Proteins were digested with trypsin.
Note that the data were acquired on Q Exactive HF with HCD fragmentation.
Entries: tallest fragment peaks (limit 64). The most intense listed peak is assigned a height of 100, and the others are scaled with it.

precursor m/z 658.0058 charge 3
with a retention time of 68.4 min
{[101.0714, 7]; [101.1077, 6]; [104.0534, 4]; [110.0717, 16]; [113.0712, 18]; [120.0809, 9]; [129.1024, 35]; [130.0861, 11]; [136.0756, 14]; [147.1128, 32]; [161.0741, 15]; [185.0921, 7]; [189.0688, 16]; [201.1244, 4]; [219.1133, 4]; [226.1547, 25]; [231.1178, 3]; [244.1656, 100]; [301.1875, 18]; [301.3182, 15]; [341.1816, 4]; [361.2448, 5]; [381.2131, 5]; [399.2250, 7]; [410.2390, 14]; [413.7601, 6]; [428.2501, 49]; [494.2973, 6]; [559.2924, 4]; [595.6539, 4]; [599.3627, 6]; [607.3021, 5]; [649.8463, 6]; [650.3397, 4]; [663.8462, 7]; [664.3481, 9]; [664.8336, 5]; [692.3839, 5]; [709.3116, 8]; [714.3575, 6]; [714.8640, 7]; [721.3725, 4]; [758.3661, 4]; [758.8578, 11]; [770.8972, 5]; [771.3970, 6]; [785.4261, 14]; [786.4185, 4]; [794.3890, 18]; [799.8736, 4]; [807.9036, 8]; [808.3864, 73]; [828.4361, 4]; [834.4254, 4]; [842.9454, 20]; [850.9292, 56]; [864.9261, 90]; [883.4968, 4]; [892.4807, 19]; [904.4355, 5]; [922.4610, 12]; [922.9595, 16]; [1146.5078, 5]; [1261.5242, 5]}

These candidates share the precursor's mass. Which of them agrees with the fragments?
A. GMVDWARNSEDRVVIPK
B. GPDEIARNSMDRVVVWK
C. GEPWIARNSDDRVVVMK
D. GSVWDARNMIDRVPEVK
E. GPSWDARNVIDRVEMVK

Choice A, GMVDWARNSEDRVVIPK. Tally of matched b and y ions: 14 for A, 1 for B, 1 for C, 1 for D and 2 for E.

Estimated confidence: 0.99
Matched peaks: immonium K (101.1077), immonium M (104.0534), y1-H2O (129.1024), y1-NH3 (130.0861), y1 (147.1128), a2 (161.0741), b2 (189.0688), y2-H2O (226.1547), internal-MV (231.1178), y2 (244.1656), y7²⁺ (413.7601), y12²⁺ (692.3839), b12²⁺ (709.3116), b13²⁺ (758.8578), y13²⁺ (785.4261), b14-NH3²⁺ (799.8736), b14²⁺ (808.3864), y14-NH3²⁺ (834.4254), y14²⁺ (842.9454), b15²⁺ (864.9261), y15²⁺ (892.4807), b10 (1146.5078), b11 (1261.5242)